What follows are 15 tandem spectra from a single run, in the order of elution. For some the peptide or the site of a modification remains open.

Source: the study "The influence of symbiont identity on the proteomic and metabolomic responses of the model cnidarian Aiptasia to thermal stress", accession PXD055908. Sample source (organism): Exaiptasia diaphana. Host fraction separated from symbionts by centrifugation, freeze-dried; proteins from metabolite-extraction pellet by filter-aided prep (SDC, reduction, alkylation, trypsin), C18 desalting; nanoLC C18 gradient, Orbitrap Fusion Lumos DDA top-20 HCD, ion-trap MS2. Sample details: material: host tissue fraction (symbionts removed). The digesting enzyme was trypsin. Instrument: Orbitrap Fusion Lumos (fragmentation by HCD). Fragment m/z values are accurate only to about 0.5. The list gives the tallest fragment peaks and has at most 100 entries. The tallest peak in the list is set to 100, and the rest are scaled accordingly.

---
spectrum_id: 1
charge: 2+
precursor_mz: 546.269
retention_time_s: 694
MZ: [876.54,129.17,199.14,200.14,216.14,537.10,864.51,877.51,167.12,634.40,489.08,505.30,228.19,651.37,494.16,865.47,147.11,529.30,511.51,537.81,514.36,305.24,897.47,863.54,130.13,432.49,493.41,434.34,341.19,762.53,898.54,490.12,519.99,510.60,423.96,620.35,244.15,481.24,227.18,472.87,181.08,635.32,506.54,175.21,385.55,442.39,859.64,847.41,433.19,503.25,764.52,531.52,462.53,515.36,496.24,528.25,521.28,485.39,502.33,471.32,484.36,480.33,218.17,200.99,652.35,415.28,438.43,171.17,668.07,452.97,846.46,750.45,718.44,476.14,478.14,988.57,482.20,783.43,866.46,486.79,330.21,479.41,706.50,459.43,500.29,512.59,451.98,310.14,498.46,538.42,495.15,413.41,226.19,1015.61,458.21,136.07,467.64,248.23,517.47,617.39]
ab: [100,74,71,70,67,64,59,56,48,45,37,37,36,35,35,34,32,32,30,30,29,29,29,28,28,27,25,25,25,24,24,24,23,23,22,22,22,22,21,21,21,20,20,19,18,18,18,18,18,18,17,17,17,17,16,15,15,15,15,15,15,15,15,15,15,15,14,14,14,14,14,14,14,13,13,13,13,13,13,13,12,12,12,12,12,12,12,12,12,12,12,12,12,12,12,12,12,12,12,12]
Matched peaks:
- y_1 +K, 147.11
- y_2 +A, 218.17
- y_3 +S, 305.24
- y_4 +E, 434.34
- y_6 +SL, 634.40
- y_7 +Q, 762.53
- y_8 +N, 876.54
- b_2 +SQ, 216.14
- b_3 +N, 330.21
- b_4 +Q, 458.21
- y_1-H2O, 129.17
- y_6-NH3, 617.39
- b_2-NH3, 199.14
- b_5-NH3, 528.25
- parent-H2O++, 537.10
- y_6 M+1, 635.32
- y_8 M+1, 877.51
Suggested sequence: SQNQSLESAK
Assignment confidence: 0.98
Modified residues: none
Chemical formula: C43H74N14O19
Share of listed intensity explained: 29%
Precursor neutral mass: 1090.523 Da

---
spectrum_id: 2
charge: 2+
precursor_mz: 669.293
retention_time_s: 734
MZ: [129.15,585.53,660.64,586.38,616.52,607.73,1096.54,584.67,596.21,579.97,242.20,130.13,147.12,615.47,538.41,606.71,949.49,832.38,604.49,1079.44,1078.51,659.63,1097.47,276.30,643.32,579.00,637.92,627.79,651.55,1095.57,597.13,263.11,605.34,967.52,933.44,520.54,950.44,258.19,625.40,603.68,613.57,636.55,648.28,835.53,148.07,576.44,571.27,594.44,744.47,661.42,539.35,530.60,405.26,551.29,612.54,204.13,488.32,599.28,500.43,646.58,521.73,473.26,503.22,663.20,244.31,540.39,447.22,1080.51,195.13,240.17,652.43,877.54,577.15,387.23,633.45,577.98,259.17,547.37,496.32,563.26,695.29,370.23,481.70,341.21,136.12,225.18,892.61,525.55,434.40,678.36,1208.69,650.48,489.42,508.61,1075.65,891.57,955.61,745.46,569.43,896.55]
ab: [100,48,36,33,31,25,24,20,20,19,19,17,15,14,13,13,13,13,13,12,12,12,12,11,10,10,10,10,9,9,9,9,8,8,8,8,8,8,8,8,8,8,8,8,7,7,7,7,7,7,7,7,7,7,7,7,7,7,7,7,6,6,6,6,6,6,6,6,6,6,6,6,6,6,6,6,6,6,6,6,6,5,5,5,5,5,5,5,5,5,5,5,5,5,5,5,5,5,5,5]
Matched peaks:
- y_2 +DE, 263.11
- y_6, 695.29
- y_7 +H, 832.38
- y_8 +T, 933.44
- y_9 +Y, 1096.54
- b_2 +LK, 242.20
- b_3 +Y, 405.26
- b_5 +TH, 643.32
- b_6 +T, 744.47
- b_9 +C[Carbamidomethyl]GN, 1075.65
- b_9++, 538.41
- y_5-NH3, 577.15
- y_9-H2O, 1078.51
- y_9-NH3, 1079.44
- b_2-NH3, 225.18
- b_3-H2O, 387.23
- b_4-H2O, 488.32
- b_5-H2O, 625.40
- parent-H2O++, 660.64
- Y immonium, 136.12
- y_9-NH3 M+1, 1080.51
- y_9 M+1, 1097.47
Suggested sequence: LKYTHTC[Carbamidomethyl]GNDE
Assignment confidence: 0.99
Modified residues: carbamidomethylation on C7
Chemical formula: C55H84N16O21S
Share of listed intensity explained: 22%
Precursor neutral mass: 1336.571 Da

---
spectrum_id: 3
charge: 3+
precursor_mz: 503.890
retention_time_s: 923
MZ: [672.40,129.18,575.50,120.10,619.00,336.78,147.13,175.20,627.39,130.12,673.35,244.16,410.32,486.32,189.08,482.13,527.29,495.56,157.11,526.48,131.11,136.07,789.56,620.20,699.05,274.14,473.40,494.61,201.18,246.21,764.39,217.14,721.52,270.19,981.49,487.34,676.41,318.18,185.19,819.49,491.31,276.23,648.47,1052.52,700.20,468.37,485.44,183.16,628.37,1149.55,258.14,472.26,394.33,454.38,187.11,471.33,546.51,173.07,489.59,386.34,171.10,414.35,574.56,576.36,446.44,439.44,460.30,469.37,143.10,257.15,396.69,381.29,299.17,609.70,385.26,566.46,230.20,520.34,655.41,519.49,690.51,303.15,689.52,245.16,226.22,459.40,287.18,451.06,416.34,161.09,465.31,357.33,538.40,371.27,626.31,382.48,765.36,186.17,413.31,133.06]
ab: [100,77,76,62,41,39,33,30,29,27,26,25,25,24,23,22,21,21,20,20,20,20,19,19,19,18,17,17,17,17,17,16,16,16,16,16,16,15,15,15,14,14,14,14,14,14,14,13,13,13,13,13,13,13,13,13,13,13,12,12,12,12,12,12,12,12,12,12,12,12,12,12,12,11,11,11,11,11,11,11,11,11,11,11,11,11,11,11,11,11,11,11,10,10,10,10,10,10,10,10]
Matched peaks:
- y_1 +R, 175.20
- y_5, 627.39
- y_6 +H, 764.39
- y_8 +GC[Carbamidomethyl], 981.49
- y_8++, 491.31
- y_9 +A, 1052.52
- y_10 +P, 1149.55
- y_10++, 575.50
- y_11++ +S, 619.00
- y_12++ +C[Carbamidomethyl], 699.05
- b_2 +IC[Carbamidomethyl], 274.14
- a_2, 246.21
- Y immonium, 136.07
- y_5 M+1, 628.37
- y_6 M+1, 765.36
Suggested sequence: IC[Carbamidomethyl]SPAGC[Carbamidomethyl]HTTYSR
Assignment confidence: 0.99
Modified residues: carbamidomethylation on C2 and carbamidomethylation on C7
Chemical formula: C61H96N20O21S2
Share of listed intensity explained: 19%
Precursor neutral mass: 1508.648 Da

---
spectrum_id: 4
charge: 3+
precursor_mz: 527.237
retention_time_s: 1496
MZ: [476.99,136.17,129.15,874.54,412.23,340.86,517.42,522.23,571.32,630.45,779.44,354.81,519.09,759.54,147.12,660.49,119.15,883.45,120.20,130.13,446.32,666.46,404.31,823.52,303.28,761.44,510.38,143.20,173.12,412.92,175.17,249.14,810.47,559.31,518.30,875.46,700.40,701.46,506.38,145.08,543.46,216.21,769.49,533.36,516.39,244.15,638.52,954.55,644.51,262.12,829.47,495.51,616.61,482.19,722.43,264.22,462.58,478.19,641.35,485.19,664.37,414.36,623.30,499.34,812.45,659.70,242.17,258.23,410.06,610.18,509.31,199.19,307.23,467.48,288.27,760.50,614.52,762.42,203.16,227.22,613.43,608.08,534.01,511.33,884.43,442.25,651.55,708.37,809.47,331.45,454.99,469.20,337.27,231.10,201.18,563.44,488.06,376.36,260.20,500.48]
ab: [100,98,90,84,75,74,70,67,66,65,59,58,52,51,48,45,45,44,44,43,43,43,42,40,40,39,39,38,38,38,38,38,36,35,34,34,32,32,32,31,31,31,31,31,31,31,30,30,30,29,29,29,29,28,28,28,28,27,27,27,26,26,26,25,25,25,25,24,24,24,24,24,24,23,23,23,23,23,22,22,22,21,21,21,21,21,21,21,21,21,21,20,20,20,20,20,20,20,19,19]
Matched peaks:
- y_1 +K, 147.12
- y_2 +I, 260.20
- y_3 +W, 446.32
- y_6 +GEH, 769.49
- y_7 +N, 883.45
- y_7++, 442.25
- y_8 +A, 954.55
- y_9++ +Y, 559.31
- y_11++ +GG, 616.61
- y_12++ +S, 659.70
- b_2 +TC[Carbamidomethyl], 262.12
- b_10++, 499.34
- y_1-H2O, 129.15
- y_2-H2O, 242.17
- Y immonium, 136.17
- y_7 M+1, 884.43
Suggested sequence: TC[Carbamidomethyl]SGGYANGEHWIK
Assignment confidence: 0.95
Modified residues: carbamidomethylation on C2
Chemical formula: C68H98N20O22S
Share of listed intensity explained: 18%
Precursor neutral mass: 1578.689 Da

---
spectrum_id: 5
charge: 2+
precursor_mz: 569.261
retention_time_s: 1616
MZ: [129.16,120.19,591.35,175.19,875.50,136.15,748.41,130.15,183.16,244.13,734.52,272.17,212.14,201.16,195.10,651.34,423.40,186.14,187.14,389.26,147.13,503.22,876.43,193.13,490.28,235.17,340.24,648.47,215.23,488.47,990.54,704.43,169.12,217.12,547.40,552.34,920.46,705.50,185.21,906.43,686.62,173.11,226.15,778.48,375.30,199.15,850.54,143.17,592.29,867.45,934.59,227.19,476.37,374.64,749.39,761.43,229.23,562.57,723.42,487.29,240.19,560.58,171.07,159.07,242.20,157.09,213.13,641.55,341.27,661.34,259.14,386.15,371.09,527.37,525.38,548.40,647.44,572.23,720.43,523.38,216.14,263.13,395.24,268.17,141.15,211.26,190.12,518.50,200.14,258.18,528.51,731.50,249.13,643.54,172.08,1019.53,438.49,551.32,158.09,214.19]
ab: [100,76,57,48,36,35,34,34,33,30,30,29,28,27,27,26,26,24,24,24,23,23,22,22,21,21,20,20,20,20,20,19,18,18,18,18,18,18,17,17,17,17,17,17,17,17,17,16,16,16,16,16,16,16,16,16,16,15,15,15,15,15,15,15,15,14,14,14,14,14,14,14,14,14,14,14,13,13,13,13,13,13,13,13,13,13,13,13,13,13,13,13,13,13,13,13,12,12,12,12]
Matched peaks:
- y_1 +R, 175.19
- y_3 +AE, 375.30
- y_4 +D, 490.28
- y_5 +T, 591.35
- y_6 +I, 704.43
- y_8 +GN, 875.50
- y_9 +D, 990.54
- b_2 +FD, 263.13
- b_5 +GNI, 547.40
- b_6 +T, 648.47
- a_2, 235.17
- parent-H2O++, 560.58
- y_5 M+1, 592.29
- y_8 M+1, 876.43
Suggested sequence: FDGNITDAER
Assignment confidence: 0.90
Modified residues: none
Chemical formula: C47H72N14O19
Share of listed intensity explained: 17%
Precursor neutral mass: 1136.507 Da

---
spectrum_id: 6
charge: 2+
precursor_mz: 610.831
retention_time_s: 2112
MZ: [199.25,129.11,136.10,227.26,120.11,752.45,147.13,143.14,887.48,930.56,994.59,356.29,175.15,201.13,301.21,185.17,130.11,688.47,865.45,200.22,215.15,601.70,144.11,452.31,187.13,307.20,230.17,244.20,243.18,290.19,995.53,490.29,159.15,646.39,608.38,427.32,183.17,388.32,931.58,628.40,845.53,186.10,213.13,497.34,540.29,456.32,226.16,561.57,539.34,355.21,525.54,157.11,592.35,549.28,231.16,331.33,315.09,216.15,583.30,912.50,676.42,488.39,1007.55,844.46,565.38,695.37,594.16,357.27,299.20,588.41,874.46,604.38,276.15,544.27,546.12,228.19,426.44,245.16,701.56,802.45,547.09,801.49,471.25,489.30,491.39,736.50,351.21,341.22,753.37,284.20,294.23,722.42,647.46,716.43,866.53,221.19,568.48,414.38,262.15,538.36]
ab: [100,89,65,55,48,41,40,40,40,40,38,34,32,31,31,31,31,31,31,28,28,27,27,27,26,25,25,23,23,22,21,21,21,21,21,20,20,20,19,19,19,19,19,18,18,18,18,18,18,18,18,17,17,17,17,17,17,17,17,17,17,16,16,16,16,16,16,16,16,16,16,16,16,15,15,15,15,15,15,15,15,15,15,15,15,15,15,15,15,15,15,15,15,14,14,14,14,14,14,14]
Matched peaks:
- y_1 +K, 147.13
- y_2 +M[Oxidation], 294.23
- y_3 +G, 351.21
- y_4 +T, 452.31
- y_6 +GV, 608.38
- y_7 +S, 695.37
- y_8 +G, 752.45
- y_9 +L, 865.45
- y_10 +E, 994.59
- b_2 +LI, 227.26
- b_3 +E, 356.29
- y_1-H2O, 129.11
- a_2, 199.25
- y_8 M+1, 753.37
- y_9 M+1, 866.53
- y_10 M+1, 995.53
Suggested sequence: LIELGSGVTGM[Oxidation]K
Assignment confidence: 0.99
Modified residues: oxidation on M11
Chemical formula: C52H93N13O18S
Share of listed intensity explained: 25%
Precursor neutral mass: 1219.647 Da

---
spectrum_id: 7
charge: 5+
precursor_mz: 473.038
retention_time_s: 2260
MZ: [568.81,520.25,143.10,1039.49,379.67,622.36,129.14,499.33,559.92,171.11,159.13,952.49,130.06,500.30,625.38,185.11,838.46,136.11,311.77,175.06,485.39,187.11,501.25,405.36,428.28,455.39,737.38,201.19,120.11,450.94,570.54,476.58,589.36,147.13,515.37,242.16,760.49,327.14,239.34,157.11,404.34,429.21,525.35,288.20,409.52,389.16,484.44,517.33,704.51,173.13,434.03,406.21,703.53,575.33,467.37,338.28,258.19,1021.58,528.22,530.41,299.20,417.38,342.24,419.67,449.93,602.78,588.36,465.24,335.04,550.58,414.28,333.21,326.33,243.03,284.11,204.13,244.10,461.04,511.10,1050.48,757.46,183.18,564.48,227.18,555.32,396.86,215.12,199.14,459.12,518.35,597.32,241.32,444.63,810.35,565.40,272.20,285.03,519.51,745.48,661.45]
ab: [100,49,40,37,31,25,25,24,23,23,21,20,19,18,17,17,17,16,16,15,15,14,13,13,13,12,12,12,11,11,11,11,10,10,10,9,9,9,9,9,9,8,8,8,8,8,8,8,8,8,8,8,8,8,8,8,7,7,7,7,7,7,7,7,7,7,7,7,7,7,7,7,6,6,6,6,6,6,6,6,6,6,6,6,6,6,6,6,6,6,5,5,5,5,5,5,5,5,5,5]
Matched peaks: nothing assigned
Suggested sequence: unknown
Precursor neutral mass: 2360.154 Da

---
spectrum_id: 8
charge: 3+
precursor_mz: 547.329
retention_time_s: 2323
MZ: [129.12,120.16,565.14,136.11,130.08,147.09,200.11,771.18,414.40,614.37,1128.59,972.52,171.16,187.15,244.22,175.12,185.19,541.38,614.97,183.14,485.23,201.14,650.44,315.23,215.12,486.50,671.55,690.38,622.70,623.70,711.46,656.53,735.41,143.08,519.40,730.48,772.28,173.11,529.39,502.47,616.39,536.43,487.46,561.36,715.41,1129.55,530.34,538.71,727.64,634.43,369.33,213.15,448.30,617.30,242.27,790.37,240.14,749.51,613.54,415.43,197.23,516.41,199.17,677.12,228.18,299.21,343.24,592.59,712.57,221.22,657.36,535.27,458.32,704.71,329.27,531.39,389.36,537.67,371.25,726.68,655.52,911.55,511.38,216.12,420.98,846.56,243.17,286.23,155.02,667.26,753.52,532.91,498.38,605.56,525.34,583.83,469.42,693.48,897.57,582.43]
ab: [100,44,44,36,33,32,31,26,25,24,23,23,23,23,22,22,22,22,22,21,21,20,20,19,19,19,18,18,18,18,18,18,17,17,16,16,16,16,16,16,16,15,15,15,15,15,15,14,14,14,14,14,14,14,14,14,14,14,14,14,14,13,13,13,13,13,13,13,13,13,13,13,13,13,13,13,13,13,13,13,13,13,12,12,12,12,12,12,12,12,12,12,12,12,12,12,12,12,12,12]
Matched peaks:
- y_1 +K, 147.09
- y_3 +KN, 389.36
- y_4 +L, 502.47
- y_5 +N, 616.39
- y_8++ +ELL, 486.50
- y_10++ +EK, 614.97
- y_11++ +L, 671.55
- y_12++ +Q, 735.41
- y_13++ +A, 771.18
- b_2 +VA, 171.16
- b_3 +Q, 299.21
- b_8, 911.55
- b_12++, 690.38
- y_1-H2O, 129.12
- a_2, 143.08
Suggested sequence: VAQLEKELLNLKNK
Assignment confidence: 0.99
Modified residues: none
Chemical formula: C73H130N20O22
Share of listed intensity explained: 20%
Precursor neutral mass: 1638.965 Da

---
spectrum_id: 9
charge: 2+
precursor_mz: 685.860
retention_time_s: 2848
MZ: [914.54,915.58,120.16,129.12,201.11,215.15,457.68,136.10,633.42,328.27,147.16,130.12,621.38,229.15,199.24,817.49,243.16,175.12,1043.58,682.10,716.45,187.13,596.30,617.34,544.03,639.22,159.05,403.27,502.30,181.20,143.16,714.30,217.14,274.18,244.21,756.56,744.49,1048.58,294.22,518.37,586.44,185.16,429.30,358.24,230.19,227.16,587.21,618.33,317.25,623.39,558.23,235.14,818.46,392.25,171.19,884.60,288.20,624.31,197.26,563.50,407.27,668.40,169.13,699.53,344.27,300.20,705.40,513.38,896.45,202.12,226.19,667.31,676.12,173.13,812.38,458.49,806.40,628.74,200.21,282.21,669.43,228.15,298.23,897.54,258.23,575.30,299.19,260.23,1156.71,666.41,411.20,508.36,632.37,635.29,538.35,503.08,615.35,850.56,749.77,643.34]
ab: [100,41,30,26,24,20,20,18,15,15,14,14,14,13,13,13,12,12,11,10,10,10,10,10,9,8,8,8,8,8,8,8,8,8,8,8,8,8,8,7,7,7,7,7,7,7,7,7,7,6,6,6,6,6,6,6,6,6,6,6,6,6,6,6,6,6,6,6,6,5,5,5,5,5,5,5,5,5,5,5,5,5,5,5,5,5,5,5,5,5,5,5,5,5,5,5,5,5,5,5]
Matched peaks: nothing assigned
Suggested sequence: no reliable match
Precursor neutral mass: 1369.705 Da

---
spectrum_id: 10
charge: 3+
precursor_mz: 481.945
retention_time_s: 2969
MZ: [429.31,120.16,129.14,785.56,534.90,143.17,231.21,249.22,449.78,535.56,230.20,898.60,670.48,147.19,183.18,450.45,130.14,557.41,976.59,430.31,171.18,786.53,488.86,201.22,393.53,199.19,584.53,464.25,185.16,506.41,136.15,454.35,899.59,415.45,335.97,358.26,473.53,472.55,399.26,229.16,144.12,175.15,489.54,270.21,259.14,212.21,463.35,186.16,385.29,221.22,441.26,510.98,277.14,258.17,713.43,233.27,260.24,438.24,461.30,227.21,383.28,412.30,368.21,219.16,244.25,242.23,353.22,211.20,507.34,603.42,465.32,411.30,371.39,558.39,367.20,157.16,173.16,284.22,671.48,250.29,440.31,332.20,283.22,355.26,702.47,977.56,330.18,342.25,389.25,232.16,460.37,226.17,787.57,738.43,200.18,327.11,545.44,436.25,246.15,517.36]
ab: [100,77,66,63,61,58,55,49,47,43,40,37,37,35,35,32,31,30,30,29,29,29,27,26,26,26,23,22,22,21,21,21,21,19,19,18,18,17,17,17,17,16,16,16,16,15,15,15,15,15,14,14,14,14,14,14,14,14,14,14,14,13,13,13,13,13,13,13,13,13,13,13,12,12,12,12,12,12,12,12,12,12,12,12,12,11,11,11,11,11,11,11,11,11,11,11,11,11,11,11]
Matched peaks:
- y_1 +K, 147.19
- y_3 +GQ, 332.20
- y_4 +P, 429.31
- y_5 +K, 557.41
- y_6 +L, 670.48
- y_6++, 335.97
- y_7 +D, 785.56
- y_7++, 393.53
- y_8 +L, 898.60
- y_8++, 449.78
- y_9++ +L, 506.41
- y_10++ +G, 534.90
- y_11++ +V, 584.53
- b_2 +EF, 277.14
- y_1-H2O, 129.14
- y_2-NH3, 258.17
- y_4-H2O, 411.30
- y_4-NH3, 412.30
- b_2-H2O, 259.14
- b_3-H2O, 358.26
- a_2, 249.22
- F immonium, 120.16
- y_4 M+1, 430.31
- y_5 M+1, 558.39
- y_6 M+1, 671.48
- y_7 M+1, 786.53
- y_8 M+1, 899.59
Suggested sequence: EFVGLLDLKPGQK
Assignment confidence: 0.99
Modified residues: none
Chemical formula: C67H110N16O19
Share of listed intensity explained: 41%
Precursor neutral mass: 1442.813 Da

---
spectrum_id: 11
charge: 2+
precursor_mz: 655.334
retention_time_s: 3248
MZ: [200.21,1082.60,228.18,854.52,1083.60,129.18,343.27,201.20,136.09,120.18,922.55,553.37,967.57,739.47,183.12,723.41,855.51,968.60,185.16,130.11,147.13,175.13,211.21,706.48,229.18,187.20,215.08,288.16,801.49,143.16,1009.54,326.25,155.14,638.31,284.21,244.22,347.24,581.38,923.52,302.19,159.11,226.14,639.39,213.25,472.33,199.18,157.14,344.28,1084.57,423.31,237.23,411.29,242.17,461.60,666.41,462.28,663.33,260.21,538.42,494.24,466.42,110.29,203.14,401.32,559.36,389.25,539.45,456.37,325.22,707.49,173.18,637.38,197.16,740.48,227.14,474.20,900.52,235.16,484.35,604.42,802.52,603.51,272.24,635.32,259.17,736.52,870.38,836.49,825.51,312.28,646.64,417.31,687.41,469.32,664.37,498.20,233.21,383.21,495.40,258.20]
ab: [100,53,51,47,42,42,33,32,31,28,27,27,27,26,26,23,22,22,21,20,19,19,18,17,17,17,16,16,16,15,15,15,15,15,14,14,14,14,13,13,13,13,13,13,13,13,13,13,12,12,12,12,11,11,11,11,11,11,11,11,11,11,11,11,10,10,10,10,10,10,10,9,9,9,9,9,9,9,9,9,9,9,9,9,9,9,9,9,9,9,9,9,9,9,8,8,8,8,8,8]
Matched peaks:
- y_1 +K, 147.13
- y_2 +I, 260.21
- y_3 +S, 347.24
- y_5 +SF, 581.38
- y_7 +GT, 739.47
- y_8 +D, 854.52
- y_9 +I, 967.57
- y_9++, 484.35
- y_10 +D, 1082.60
- b_2 +NL, 228.18
- b_3 +D, 343.27
- b_4 +I, 456.37
- y_1-H2O, 129.18
- y_8-H2O, 836.49
- b_2-NH3, 211.21
- b_3-H2O, 325.22
- b_3-NH3, 326.25
- b_5-H2O, 553.37
- a_2, 200.21
- parent-H2O++, 646.64
- F immonium, 120.18
- y_7 M+1, 740.48
- y_8 M+1, 855.51
- y_10 M+1, 1083.60
Suggested sequence: NLDIDGTSFSIK
Assignment confidence: 0.99
Modified residues: none
Chemical formula: C57H92N14O21
Share of listed intensity explained: 40%
Precursor neutral mass: 1308.653 Da

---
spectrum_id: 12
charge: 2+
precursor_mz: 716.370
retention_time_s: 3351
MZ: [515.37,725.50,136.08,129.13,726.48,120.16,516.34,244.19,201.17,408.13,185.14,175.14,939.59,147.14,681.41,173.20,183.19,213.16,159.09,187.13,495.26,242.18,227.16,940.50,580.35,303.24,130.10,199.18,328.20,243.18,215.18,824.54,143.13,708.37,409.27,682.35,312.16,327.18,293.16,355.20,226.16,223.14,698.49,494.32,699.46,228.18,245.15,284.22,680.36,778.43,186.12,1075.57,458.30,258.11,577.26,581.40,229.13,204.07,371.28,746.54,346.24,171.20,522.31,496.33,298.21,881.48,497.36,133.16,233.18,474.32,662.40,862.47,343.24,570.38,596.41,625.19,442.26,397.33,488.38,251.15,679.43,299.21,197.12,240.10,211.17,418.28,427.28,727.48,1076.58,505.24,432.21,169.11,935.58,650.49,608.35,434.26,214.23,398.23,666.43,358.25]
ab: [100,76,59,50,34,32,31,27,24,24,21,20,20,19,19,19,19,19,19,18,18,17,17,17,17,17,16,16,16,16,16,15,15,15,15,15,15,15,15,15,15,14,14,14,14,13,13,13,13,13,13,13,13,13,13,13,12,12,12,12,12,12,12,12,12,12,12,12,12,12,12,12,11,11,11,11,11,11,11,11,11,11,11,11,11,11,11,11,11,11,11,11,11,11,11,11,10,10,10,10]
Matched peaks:
- y_1 +K, 147.14
- y_3 +VG, 303.24
- y_4 +D, 418.28
- y_5 +P, 515.37
- y_7 +PI, 725.50
- y_8 +V, 824.54
- y_9 +D, 939.59
- b_2 +LS, 201.17
- b_5 +YED, 608.35
- y_1-H2O, 129.13
- y_2-NH3, 187.13
- b_2-H2O, 183.19
- b_3-H2O, 346.24
- a_2, 173.20
- a_5, 580.35
- Y immonium, 136.08
- y_5 M+1, 516.34
- y_7 M+1, 726.48
Suggested sequence: LSYEDVPIPDVGK
Assignment confidence: 0.99
Modified residues: none
Chemical formula: C65H102N14O22
Share of listed intensity explained: 33%
Precursor neutral mass: 1430.725 Da

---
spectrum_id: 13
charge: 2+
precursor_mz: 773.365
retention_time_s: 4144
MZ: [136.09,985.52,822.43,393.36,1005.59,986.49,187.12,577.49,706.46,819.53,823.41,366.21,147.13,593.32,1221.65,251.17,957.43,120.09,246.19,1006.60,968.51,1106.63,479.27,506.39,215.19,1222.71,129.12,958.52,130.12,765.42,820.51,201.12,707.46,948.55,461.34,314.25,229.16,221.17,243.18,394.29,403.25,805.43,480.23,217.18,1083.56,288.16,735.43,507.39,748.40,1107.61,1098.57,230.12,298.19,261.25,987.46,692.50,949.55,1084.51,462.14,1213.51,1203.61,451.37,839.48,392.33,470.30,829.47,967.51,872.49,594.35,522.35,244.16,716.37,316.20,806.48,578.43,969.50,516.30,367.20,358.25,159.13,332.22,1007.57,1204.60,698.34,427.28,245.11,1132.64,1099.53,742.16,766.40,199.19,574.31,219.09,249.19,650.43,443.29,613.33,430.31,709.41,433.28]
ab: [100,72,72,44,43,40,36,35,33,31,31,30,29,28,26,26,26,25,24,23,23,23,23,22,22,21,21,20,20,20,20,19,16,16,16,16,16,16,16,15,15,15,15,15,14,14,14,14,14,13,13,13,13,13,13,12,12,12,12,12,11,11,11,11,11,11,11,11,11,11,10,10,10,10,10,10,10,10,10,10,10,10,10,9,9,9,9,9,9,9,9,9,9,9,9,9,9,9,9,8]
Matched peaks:
- y_1 +K, 147.13
- y_2 +N, 261.25
- y_4 +NF, 522.35
- y_5 +A, 593.32
- y_6 +V, 692.50
- y_7 +F, 839.48
- y_8 +E, 968.51
- y_9 +D, 1083.56
- b_2 +DV, 215.19
- b_3 +T, 316.20
- y_1-H2O, 129.12
- y_2-H2O, 243.18
- b_3-H2O, 298.19
- a_2, 187.12
- a_3, 288.16
- F immonium, 120.09
- y_5 M+1, 594.35
- y_8 M+1, 969.50
- y_9 M+1, 1084.51
Suggested sequence: DVTFDEFVANFNK
Assignment confidence: 0.99
Modified residues: none
Chemical formula: C71H100N16O23
Share of listed intensity explained: 18%
Precursor neutral mass: 1544.715 Da

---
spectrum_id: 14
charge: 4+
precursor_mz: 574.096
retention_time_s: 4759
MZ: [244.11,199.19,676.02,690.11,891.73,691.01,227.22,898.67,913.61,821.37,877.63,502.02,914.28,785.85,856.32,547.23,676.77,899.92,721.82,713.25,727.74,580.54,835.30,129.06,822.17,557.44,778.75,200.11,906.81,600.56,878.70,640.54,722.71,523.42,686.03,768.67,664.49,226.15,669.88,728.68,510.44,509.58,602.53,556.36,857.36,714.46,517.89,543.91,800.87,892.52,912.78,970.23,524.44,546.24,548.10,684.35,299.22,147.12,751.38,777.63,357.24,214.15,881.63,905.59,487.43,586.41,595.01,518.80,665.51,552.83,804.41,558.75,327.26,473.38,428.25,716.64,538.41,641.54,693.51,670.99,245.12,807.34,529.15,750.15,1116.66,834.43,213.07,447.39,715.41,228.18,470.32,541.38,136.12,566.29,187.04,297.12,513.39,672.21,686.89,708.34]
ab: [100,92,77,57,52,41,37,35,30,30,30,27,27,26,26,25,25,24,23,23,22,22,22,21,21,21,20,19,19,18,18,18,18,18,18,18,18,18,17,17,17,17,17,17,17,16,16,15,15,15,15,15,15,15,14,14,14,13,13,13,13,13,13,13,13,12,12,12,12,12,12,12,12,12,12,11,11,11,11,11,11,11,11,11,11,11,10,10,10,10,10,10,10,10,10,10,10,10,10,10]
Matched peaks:
- y_1 +K, 147.12
- y_4++ +ILI, 244.11
- y_13++, 751.38
- b_2 +LL, 227.22
- a_2, 199.19
Suggested sequence: LLLNQLPQLNATFNINILIK
Assignment confidence: 0.70
Precursor neutral mass: 2292.355 Da

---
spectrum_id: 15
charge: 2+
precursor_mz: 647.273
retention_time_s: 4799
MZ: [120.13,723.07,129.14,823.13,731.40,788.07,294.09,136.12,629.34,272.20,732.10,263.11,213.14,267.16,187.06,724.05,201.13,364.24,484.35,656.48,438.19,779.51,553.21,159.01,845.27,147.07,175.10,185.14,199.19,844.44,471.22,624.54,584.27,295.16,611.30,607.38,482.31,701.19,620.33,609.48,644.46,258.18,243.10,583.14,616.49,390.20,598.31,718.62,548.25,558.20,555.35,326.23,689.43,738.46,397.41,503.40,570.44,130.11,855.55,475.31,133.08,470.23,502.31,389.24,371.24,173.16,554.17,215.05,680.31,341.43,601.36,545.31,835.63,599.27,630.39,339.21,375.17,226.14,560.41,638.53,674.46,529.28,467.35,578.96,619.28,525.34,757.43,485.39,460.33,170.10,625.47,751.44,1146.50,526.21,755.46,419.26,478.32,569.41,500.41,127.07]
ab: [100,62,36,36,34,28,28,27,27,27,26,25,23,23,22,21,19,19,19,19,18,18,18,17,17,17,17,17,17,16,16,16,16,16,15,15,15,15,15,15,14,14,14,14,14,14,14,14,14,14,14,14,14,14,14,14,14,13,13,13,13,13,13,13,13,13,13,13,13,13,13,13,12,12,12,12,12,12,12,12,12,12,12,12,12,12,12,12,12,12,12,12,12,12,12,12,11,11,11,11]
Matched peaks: nothing assigned
Suggested sequence: unidentified
Precursor neutral mass: 1292.531 Da